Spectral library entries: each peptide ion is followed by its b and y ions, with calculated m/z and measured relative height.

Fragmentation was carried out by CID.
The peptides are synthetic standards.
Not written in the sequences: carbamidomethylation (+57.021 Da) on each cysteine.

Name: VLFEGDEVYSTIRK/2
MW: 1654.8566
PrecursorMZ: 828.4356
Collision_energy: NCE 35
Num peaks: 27
303.214 3 y2
360.228 3 b3
416.298 2 y3
489.271 5 b4
498.280 3 y8++
517.346 7 y4
546.292 2 b5
555.793 2 y9++
584.304 15 y10++
604.378 24 y5
648.825 19 y11++
661.319 8 b6
722.359 100 y12++
755.383 15 b13++
767.441 50 y6
778.901 28 y13++
790.362 9 b7
866.509 23 y7
889.430 5 b8
995.552 28 y8
1052.494 6 b9
1110.579 11 y9
1139.526 2 b10
1167.600 38 y10
1296.643 15 y11
1443.711 10 y12
1509.758 4 b13

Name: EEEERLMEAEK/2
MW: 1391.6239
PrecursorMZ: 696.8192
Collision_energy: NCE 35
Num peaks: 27
259.092 8 b2
276.155 16 y2
347.193 48 y3
360.683 4 y6++
388.135 4 b3
438.734 12 y7++
459.205 8 b7++
476.235 16 y4
503.255 32 y8++
517.178 8 b4
523.727 8 b8++
559.245 12 b9++
567.777 28 y9++
607.276 36 y5
623.766 40 b10++
632.298 100 y10++
673.279 32 b5
720.360 16 y6
786.363 8 b6
876.461 12 y7
917.403 32 b7
1005.503 12 y8
1046.446 76 b8
1117.483 52 b9
1134.546 8 y9
1246.526 80 b10
1263.589 12 y10

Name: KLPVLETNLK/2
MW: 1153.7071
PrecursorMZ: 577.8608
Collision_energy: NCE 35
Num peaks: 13
242.186 9 b2
457.271 40 y8++
475.287 4 y4
513.813 25 y9++
551.392 1 b5
604.330 4 y5
680.434 2 b6
717.414 10 y6
816.483 3 y7
895.525 2 b8
913.535 100 y8
1008.609 3 b9
1026.619 12 y9

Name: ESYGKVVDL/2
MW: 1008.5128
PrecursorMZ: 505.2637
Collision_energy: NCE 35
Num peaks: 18
217.082 6 b2
247.129 100 y2
315.695 4 y6++
346.197 20 y3
380.145 4 b3
397.226 35 y7++
437.167 2 b4
439.716 61 b8++
440.742 24 y8++
445.266 16 y4
565.262 4 b5
573.361 12 y5
630.382 29 y6
664.330 6 b6
763.398 20 b7
793.445 18 y7
878.425 18 b8
880.477 2 y8

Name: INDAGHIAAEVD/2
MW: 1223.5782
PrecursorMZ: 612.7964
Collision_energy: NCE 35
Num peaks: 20
228.134 3 b2
233.113 14 y2
343.161 4 b3
362.156 4 y3
414.198 2 b4
433.193 7 y4
496.743 37 b10++
499.233 2 y10++
504.230 5 y5
546.278 100 b11++
556.254 3 y11++
721.363 8 b7
792.400 16 b8
811.394 6 y8
863.437 23 b9
882.432 4 y9
992.480 60 b10
997.458 9 y10
1091.548 2 b11
1111.501 1 y11

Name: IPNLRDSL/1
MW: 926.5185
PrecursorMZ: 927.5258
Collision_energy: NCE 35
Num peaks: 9
325.187 9 b3
438.271 6 b4
490.262 6 y4
594.372 27 b5
603.346 12 y5
709.399 53 b6
717.389 28 y6
796.431 27 b7
814.442 100 y7

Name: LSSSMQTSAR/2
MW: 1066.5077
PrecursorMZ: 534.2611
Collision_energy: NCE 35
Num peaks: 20
175.119 10 y1
201.123 18 b2
246.156 10 y2
288.155 8 b3
333.188 15 y3
347.171 5 y6++
375.187 9 b4
390.687 4 y7++
434.236 100 y4
477.719 19 y9++
506.228 27 b5
562.294 75 y5
634.286 10 b6
693.335 40 y6
735.334 5 b7
780.367 27 y7
822.366 5 b8
867.399 70 y8
893.403 8 b9
954.431 12 y9

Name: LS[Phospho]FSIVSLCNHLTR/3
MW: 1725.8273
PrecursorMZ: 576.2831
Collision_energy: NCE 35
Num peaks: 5
500.753 60 y8++
550.287 100 y9++
606.830 40 y10++
650.346 80 y11++
723.880 60 y12++

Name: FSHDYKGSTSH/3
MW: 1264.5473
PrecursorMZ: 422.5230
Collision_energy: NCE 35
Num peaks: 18
156.077 2 y1
235.108 4 b2
308.656 3 y6++
325.632 1 b5++
344.156 36 y3
372.167 3 b3
389.680 8 b6++
390.188 100 y7++
447.701 5 y8++
487.194 35 b4
488.210 26 y5
516.231 35 y9++
555.746 3 b10++
559.747 19 y10++
616.305 1 y6
650.257 3 b5
779.368 1 y7
894.395 1 y8

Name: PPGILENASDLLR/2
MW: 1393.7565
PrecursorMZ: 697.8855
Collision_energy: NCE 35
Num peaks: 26
252.134 3 b3
288.203 2 y2
337.695 11 y6++
365.218 10 b4
401.287 37 y3
478.302 8 b5
515.780 2 y9++
516.314 5 y4
572.322 2 y10++
600.833 2 y11++
603.346 14 y5
607.345 13 b6
649.359 100 y12++
674.383 21 y6
721.388 3 b7
788.426 32 y7
792.425 4 b8
879.457 3 b9
917.469 34 y8
994.484 42 b10
1030.553 40 y9
1107.568 4 b11
1143.637 4 y10
1200.658 13 y11
1220.652 5 b12
1297.711 11 y12